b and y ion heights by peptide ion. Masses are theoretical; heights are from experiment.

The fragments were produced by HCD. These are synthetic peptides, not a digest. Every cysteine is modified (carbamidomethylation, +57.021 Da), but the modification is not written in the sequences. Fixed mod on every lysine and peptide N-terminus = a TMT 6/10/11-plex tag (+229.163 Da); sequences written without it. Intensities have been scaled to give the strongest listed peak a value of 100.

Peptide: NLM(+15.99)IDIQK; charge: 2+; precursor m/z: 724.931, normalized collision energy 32
344.2131	67	b1+
376.2757	48	y1+
457.2972	51	b2+
504.3343	39	y2+
604.3326	23	b3+
617.4184	100	y3+
717.4167	44	b4+
732.4453	43	y4+
832.4436	35	b5+
845.5294	33	y5+
945.5276	10	b6+
992.5648	10	y6+
1073.5863	8	b7+
1105.6488	7	y7+

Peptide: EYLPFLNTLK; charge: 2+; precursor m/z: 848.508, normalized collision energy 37
359.2128	63	b1+
376.2757	42	y1+
489.3598	17	y2+
522.2761	100	b2+
531.3315	2	y7++
590.4075	16	y3+
635.3602	77	b3+
704.4504	22	y4+
732.4130	5	b4+
817.5345	14	y5+
879.4814	14	b5+
964.6029	8	y6+
992.5654	7	b6+
1061.6556	53	y7+
1106.6084	4	b7+
1174.7397	6	y8+
1207.6560	2	b8+
1320.7401	2	b9+
1337.8031	4	y9+

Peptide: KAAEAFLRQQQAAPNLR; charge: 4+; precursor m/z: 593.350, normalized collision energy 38
175.1190	100	y1+
250.1530	11	y4++
285.6715	1	y5++
288.2030	14	y2+
294.2177	27	b1++
329.7362	22	b2++
365.2548	21	b3++
385.2194	6	y7++
402.2459	4	y3+
429.7761	41	b4++
449.2834	20	b8+++
465.2946	60	b5++
491.9696	6	b9+++
499.2987	50	y4+
534.6558	13	b10+++
538.8289	82	b6++
570.3358	28	y5+
577.3420	42	b11+++
587.4281	5	b1+
591.3286	3	y10++
595.3709	38	b7++
601.0210	59	b12+++
624.7001	56	b13+++
641.3729	38	y6+
647.8705	3	y11++
673.4214	7	b8++
695.0652	16	b15+++
721.4048	7	y12++
732.7599	10	b16+++
756.9233	22	y13++
769.4315	19	y7+
801.4800	4	b10++
821.4446	13	y14++
856.9632	9	y15++
865.5093	6	b11++
892.4818	15	y16++
897.4901	10	y8+
901.0279	11	b12++
929.5820	3	b5+
936.5464	13	b13++
1025.5487	11	y9+
1042.0942	7	b15++
1076.6505	3	b6+

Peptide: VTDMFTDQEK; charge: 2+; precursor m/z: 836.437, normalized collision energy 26
329.2386	51	b1+
376.2757	41	y1+
430.2863	14	b2+
505.3183	13	y2+
545.3132	100	b3+
633.3769	87	y3+
676.3537	22	b4+
748.4039	14	y4+
823.4221	20	b5+
849.4515	23	y5+
924.4698	9	b6+
996.5200	22	y6+
1039.4967	74	b7+
1127.5604	63	y7+
1167.5553	7	b8+
1242.5874	13	y8+
1296.5979	19	b9+
1343.6350	42	y9+

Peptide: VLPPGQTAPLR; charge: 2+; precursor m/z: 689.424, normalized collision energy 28
175.1190	9	y1+
329.2386	59	b1+
385.2558	4	y3+
420.2403	1	y8++
442.3227	100	b2+
456.2929	2	y4+
468.7667	16	y9++
525.3087	2	y10++
539.3754	2	b3+
557.3406	2	y5+
742.4206	1	y7+
821.5082	2	b6+
839.4734	11	y8+
922.5559	3	b7+
936.5261	89	y9+
993.5930	11	b8+
1049.6102	31	y10+
1203.7299	3	b10+

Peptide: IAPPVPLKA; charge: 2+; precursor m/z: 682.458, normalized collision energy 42
329.2285	8	y4++
343.2543	100	b1+
414.2914	72	b2+
447.3128	19	y2+
475.8155	7	y7++
511.3441	6	b3+
560.3969	4	y3+
657.4497	69	y4+
707.4653	5	b5+
756.5181	4	y5+
853.5709	9	y6+
950.6236	18	y7+
1021.6607	3	y8+

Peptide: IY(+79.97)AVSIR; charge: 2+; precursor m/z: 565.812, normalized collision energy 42
175.1190	100	y1+
288.2030	14	y2+
343.2543	22	b1+
375.2350	19	y3+
474.3035	5	y4+
545.3406	10	y5+
586.2839	21	b2+
657.3210	42	b3+
756.3895	24	b4+
788.3702	10	y6+
843.4215	8	b5+

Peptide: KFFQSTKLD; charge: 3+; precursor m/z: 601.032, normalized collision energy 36
294.2177	46	b1++
367.7519	46	b2++
441.2861	78	b3++
505.3154	77	b4++
548.8314	41	b5++
587.4281	27	b1+
599.3552	33	b6++
604.3867	43	y3+
705.4344	45	y4+
734.4965	25	b2+
792.4664	100	y5+
881.5649	11	b3+
920.5250	52	y6+
1009.6235	20	b4+
1067.5934	35	y7+
1096.6555	16	b5+
1197.7032	15	b6+
1214.6619	64	y8+

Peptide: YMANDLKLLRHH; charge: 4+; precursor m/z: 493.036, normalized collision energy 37
156.0768	100	y1+
281.6641	3	y4++
293.1357	8	y2+
338.2061	4	y5++
344.8925	2	y6+++
382.5871	12	y7+++
393.2336	78	b1+
420.9294	2	y8+++
449.2368	17	y3+
458.9438	5	y9+++
482.6228	2	y10+++
516.8350	78	y6++
524.2740	97	b2+
559.6689	44	b10+++
562.3209	27	y4+
573.3771	42	y7++
595.3112	63	b3+
605.3552	18	b11+++
630.8906	33	y8++
647.8651	32	b7++
675.4049	30	y5+
687.9120	20	y9++
704.4072	11	b8++
709.3541	20	b4+
723.4305	9	y10++
760.9492	10	b9++
788.9508	3	y11++
824.3810	54	b5+
838.9998	9	b10++
937.4651	2	b6+

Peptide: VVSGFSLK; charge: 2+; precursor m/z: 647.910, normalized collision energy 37
329.2386	100	b1+
376.2757	62	y1+
428.3070	48	b2+
489.3598	25	y2+
515.3391	22	b3+
572.3605	17	b4+
576.3918	32	y3+
719.4290	26	b5+
723.4603	15	y4+
780.4817	30	y5+
806.4610	29	b6+
867.5137	69	y6+
919.5450	15	b7+
966.5822	77	y7+

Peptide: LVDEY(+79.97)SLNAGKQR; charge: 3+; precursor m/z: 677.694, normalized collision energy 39
175.1190	65	y1+
303.1775	17	y2+
330.7213	8	y3++
343.2543	94	b1+
359.2321	36	y4++
394.7506	53	y5++
442.3227	55	b2+
451.7721	41	y6++
508.3141	16	y7++
551.8301	14	y8++
557.3496	100	b3+
660.4354	4	y3+
673.3450	19	y9++
686.3922	56	b4+
717.4569	15	y4+
737.8663	29	y10++
788.4940	11	y5+
795.3798	23	y11++
844.9139	21	y12++
864.9523	5	b11++
902.5369	13	y6+
928.9816	27	b12++
1015.6210	4	y7+
1016.4539	15	b6+
1102.6531	5	y8+
1129.5380	5	b7+
1243.5809	4	b8+

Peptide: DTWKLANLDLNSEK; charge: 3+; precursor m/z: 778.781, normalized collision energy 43
345.1971	88	b1+
376.2757	100	y1+
446.2448	49	b2+
495.2946	73	b4++
505.3183	34	y2+
551.8367	50	b5++
587.3552	36	b6++
592.3503	56	y3+
632.3242	30	b3+
644.3767	69	b7++
700.9188	10	b8++
706.3933	46	y4+
758.4322	68	b9++
819.4774	44	y5+
871.9957	7	b11++
934.5043	22	y6+
989.5820	16	b4+
995.5723	8	y13++
1047.5884	8	y7+
1102.6661	11	b5+
1232.6685	7	y9+

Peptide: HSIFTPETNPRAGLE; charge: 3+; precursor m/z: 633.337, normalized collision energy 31
148.0604	21	y1+
227.6342	7	b2++
284.1762	22	b3++
357.7104	33	b4++
367.2291	21	b1+
408.2343	21	b5++
454.2611	54	b2+
456.7607	5	b6++
542.2751	75	y10++
545.3042	7	y5+
567.3452	100	b3+
592.7990	9	y11++
642.3569	78	y6+
714.4136	61	b4+
756.3999	30	y7+
815.4613	54	b5+
857.4476	60	y8+
986.4902	21	y9+
1041.5566	4	b7+
1083.5430	69	y10+
1184.5906	5	y11+

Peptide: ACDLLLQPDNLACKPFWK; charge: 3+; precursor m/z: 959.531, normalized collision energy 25
301.2073	14	b1+
376.2757	29	y1+
576.2649	71	b3+
662.3860	29	y6++
689.3490	29	b4+
697.9046	14	y7++
802.4330	43	b5+
806.4763	71	y4+
811.4681	100	y9++
915.5171	57	b6+
917.5079	100	y11++
981.5372	29	y12++
1036.0576	86	b14++
1038.0792	29	y13++
1043.5757	86	b7+
1151.1633	71	y15++
1251.1580	14	b17++
1255.6554	43	b9+